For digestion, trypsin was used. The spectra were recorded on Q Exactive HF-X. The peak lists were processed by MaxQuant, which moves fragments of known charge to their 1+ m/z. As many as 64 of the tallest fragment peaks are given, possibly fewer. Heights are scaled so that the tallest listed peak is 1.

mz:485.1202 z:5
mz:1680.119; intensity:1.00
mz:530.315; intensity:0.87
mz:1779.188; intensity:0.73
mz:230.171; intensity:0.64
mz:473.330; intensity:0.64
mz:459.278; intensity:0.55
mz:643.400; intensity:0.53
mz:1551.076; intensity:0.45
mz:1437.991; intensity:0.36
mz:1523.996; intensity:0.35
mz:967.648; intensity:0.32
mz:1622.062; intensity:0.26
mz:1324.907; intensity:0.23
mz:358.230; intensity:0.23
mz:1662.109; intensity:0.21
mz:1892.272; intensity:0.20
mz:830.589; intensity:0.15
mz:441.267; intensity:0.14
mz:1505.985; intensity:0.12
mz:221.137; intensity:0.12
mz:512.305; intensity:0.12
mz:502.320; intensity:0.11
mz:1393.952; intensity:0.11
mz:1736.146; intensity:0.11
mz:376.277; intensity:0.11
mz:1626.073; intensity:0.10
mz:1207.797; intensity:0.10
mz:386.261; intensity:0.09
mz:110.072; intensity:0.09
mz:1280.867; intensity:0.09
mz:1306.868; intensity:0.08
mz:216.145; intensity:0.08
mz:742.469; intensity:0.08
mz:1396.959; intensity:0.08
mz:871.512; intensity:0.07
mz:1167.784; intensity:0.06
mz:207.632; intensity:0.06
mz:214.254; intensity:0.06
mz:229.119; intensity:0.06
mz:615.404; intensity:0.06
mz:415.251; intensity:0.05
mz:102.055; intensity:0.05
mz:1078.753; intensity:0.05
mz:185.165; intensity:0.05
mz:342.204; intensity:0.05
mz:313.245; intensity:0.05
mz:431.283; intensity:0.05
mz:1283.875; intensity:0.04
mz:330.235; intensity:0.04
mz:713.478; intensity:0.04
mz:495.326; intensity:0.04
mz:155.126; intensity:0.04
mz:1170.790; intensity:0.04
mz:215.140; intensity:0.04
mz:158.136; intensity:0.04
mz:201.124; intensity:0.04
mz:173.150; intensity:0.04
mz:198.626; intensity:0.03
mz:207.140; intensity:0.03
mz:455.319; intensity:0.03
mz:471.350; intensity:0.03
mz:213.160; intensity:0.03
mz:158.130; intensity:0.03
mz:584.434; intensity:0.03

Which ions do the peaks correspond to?
- y8, 1680.12
- b3, 530.32
- y9, 1779.19
- tag ion, 230.17
- y2, 473.33
- b2, 459.28
- b4, 643.40
- y7, 1551.08
- y6, 1437.99
- y4, 967.65
- y5, 1324.91
- b1, 358.23
- y8-H2O, 1662.11
- y10, 1892.27
- y3, 830.59
- b2-H2O, 441.27
- b3-H2O, 512.31
- a3, 502.32
- y1, 376.28
- immonium H, 110.07
- b5, 742.47
- b6, 871.51
- internal-VE, 229.12
- a4, 615.40
- immonium E, 102.06
- internal-LV-CO, 185.17
- internal-LVE, 342.20
- a2, 431.28
- a1, 330.24
- internal-ELLK(+229.16), 713.48
- internal-K(+229.16)H, 495.33
- internal-VE-CO, 201.12
- y2-H2O, 455.32
- internal-LK(+229.16), 471.35
- internal-LV, 213.16
- internal-LLK(+229.16), 584.43

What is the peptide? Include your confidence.
(+229.16)-QTALVELLK(+229.16)HK(+229.16)PK(+229.16) [99%]

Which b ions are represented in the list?
b1, b2, b3, b4, b5 and b6.

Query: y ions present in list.
y1, y2, y3, y4, y5, y6, y7, y8, y9 and y10.